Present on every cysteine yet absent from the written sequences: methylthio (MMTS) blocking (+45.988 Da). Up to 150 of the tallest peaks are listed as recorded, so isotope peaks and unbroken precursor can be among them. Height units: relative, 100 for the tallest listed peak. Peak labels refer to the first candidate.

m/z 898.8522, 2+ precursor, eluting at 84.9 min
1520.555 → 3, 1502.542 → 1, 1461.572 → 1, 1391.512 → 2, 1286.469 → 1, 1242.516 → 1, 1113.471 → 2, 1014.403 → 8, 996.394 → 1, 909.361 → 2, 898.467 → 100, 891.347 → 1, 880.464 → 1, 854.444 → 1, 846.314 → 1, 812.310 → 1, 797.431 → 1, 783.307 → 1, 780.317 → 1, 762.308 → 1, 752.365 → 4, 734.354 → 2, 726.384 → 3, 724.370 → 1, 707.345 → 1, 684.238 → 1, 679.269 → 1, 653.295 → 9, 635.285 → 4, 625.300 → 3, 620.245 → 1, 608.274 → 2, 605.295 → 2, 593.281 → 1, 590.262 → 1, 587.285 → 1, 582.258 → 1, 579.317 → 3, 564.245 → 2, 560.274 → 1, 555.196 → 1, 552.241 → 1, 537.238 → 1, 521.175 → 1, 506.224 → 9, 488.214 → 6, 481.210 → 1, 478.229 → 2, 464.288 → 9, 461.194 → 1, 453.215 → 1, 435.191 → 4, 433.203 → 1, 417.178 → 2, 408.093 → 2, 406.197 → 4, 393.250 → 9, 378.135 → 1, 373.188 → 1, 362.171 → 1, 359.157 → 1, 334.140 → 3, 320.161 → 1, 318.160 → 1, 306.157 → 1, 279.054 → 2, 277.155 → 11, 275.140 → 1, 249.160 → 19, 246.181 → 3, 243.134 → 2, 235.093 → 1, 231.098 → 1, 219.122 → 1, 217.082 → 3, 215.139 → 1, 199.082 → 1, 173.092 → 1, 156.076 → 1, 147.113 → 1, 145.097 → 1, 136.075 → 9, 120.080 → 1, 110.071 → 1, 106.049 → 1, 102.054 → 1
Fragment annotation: [(106.05, "y(1)"), (235.09, "y(2)"), (846.31, "y(7)"), (1014.40, "y(9)"), (1113.47, "y(10)"), (1242.52, "y(11)"), (1391.51, "y(12)"), (1520.56, "y(13)"), (277.16, "b(2)"), (406.20, "b(3)"), (555.20, "b(4)"), (684.24, "b(5)"), (783.31, "b(6)"), (1461.57, "b(12)"), (217.08, "y(2)-H2O"), (996.39, "y(9)-H2O"), (1502.54, "y(13)-H2O"), (249.16, "a(2)"), (306.16, "int PAH"), (408.09, "int ECE"), (521.18, "int LECE"), (564.25, "int PAHEE"), (679.27, "int PAHEED"), (102.05, "imm. E"), (110.07, "imm. H"), (136.08, "imm. Y")]
Hits:
1. YLECEVPAHEEDTES: 99%
Molecular formula: C74H109N17O31S2; Mass error: -1.0 ppm; Backbone bonds with an ion: 9 of 14; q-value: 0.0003; Observed mass: 1795.690 Da; Residues whose order the peaks leave open: Y1-L2, P7-A8, H9-D12

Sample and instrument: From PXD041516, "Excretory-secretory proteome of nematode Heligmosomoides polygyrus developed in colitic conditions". Species: Heligmosomoides polygyrus bakeri. The sample: material: excretory-secretory products; time: L4 stage (6 days post infection). Proteins were proteolysed with trypsin. Acquired on LTQ Orbitrap Elite.